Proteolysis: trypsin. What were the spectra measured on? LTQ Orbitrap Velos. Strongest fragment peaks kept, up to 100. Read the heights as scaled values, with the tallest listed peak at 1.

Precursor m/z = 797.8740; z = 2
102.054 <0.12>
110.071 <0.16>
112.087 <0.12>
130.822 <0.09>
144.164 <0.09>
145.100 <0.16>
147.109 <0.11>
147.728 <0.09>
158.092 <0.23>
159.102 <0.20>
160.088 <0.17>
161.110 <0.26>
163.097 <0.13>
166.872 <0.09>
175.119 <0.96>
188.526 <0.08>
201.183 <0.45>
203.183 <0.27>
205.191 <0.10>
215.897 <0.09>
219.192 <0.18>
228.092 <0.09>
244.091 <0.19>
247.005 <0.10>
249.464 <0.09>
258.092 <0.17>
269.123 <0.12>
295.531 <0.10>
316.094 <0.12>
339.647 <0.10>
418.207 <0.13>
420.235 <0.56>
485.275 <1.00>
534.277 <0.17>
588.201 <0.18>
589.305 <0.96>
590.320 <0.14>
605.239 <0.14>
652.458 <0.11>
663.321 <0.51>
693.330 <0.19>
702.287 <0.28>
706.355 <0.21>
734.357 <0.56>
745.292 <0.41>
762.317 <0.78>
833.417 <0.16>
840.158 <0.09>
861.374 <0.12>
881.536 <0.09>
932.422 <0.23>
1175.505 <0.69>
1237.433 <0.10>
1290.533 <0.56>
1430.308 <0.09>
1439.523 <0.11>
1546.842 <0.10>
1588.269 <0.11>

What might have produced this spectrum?
(itraq8)-DGGEAVPGCSGGER [secure, 99%]

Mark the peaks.
175.119: y1, 762.317: y8, 1175.505: y13, 734.357: b5, 420.235: b1, 663.321: b4, 745.292: y8-17, 158.092: y1-17, 932.422: y10, 244.091: int GGE, 534.277: b3, 833.417: b6, 418.207: y4, 861.374: y9, 102.054: imm. E, 112.087: imm. R-17

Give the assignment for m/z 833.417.
m/z 833.417 is labelled b6, which refers to the first 6 residues (DGGEAV), charge 1+.

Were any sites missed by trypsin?
No missed sites.

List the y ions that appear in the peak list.
y1, y4, y8, y9, y10 and y13.

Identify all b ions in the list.
b1, b3, b4, b5 and b6.